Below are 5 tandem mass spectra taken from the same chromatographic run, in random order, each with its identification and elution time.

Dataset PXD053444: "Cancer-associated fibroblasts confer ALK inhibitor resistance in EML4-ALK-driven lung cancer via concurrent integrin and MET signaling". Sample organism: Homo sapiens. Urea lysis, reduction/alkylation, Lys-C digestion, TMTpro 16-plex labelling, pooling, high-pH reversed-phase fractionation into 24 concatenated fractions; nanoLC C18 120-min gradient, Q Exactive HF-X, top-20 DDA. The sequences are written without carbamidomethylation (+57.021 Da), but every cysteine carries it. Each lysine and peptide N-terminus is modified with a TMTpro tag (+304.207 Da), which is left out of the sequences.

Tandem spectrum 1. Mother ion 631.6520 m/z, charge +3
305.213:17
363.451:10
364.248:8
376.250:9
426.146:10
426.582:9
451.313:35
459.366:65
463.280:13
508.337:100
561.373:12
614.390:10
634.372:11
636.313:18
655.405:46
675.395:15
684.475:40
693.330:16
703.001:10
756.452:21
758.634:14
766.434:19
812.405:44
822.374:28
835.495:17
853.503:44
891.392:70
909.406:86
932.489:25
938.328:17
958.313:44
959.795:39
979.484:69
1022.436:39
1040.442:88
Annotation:
451.31 y1
508.34 y2
655.41 y3
756.45 y4
853.50 y5
636.31 b3
693.33 b4
822.37 b5
909.41 b6
1040.44 b7
835.50 y5-H2O
891.39 b6-H2O
1022.44 b7-H2O
364.25 a1
305.21 intact tag
Top hit: SDEGESMPTFGK, 90%
Recorded at 51.9 min

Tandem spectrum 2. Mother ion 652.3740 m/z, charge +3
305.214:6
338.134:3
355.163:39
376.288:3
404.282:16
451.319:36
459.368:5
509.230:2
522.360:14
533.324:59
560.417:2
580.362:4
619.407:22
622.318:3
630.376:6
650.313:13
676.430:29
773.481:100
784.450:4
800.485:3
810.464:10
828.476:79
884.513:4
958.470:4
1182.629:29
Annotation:
451.32 y1
522.36 y2
619.41 y3
676.43 y4
773.48 y5
404.28 b1
533.32 b2
630.38 b3
828.48 b5
1182.63 b8
884.51 y6-H2O
810.46 b5-H2O
376.29 a1
800.49 a5
650.31 int. PPTPQE
305.21 intact tag
Top hit: VEPPTPQEPGPAK, 99%
Recorded at 45.2 min

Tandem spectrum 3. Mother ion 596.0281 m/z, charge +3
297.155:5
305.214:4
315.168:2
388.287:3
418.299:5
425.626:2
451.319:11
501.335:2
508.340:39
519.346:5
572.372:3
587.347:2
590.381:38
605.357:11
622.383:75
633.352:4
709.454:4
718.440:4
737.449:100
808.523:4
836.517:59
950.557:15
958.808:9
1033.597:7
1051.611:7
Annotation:
451.32 y1
508.34 y2
622.38 y3
418.30 b1
519.35 b2
590.38 b3
737.45 b4
836.52 b5
950.56 b6
1051.61 b7
605.36 y3-NH3
718.44 y4-NH3
501.34 b2-H2O
572.37 b3-H2O
1033.60 b7-H2O
709.45 a4
808.52 a5
297.16 int. VNT-H2O
315.17 int. VNT
305.21 intact tag
Top hit: LTAFVNTLNGK, 99%
Recorded at 67.4 min

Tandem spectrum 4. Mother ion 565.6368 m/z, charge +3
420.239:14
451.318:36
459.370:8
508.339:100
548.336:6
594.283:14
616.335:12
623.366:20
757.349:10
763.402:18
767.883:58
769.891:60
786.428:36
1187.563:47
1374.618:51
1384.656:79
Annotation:
451.32 y1
508.34 y2
623.37 y3
786.43 y4
420.24 b1
1187.56 b7
594.28 b7++
616.34 b3-NH3
763.40 b4-NH3
Top hit: DRGFEYDGK, 99%
Recorded at 39.4 min

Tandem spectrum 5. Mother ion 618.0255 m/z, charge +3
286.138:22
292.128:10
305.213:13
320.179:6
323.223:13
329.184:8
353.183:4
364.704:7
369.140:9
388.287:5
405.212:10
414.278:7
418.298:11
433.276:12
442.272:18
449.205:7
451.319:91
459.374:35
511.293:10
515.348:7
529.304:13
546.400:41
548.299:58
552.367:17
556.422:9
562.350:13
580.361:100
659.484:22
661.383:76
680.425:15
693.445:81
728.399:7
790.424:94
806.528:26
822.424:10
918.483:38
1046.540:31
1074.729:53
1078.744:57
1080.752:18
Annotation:
451.32 y1
580.36 y2
693.45 y3
806.53 y4
433.28 b1
548.30 b2
661.38 b3
790.42 b4
918.48 b5
1046.54 b6
562.35 y2-H2O
305.21 intact tag
Top hit: QDLEQQLLEK, 99%
Recorded at 60.2 min